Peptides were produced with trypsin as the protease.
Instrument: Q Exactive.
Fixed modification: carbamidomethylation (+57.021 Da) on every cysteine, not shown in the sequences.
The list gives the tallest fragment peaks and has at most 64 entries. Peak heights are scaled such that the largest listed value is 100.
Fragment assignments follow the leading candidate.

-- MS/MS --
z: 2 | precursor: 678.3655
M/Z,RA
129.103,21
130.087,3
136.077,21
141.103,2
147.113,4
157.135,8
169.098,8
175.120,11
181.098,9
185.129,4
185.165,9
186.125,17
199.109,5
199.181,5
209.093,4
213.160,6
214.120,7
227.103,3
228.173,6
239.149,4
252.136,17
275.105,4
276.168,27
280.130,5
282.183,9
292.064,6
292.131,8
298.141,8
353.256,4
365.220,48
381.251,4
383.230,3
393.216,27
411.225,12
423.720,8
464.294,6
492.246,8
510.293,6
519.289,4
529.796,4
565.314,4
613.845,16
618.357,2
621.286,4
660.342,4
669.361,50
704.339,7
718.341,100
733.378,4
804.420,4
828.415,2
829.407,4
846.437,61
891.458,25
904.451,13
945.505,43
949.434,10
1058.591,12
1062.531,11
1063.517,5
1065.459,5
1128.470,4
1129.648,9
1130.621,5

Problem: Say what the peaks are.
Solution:
  175.120 y(1)
  276.168 y(2)
  492.246 y(4)
  621.286 y(5)
  718.341 y(6)
  846.437 y(7)
  423.720 y(7)++
  945.505 y(8)
  1058.591 y(9)
  529.796 y(9)++
  565.314 y(10)++
  613.845 y(11)++
  227.103 b(2)
  298.141 b(3)
  411.225 b(4)
  510.293 b(5)
  828.415 y(7)-H2O
  829.407 y(7)-NH3
  209.093 b(2)-H2O
  280.130 b(3)-H2O
  393.216 b(4)-H2O
  199.109 a(2)
  383.230 a(4)
  669.361 parent-H2O++
  141.103 int PA-CO
  157.135 int AL-CO
  169.098 int PA
  185.129 int AL
  185.165 int LV-CO
  213.160 int LV
  228.173 int VK
  282.183 int PAL
  381.251 int PALV

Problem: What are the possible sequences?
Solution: EPALVKPESETR
Estimated probability: 99%

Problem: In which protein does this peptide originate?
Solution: Omega-hydroxypalmitate O-feruloyl transferase (HHT1, Q94CD1), residues 37 to 48 (shared; other genes: 1).

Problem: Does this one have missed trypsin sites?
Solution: It has none.

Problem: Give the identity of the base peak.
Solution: The peak at m/z 718.341 belongs to y(6), i.e. the last 6 residues (PESETR), charge 1+.

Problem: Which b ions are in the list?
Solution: b2, b3, b4 and b5.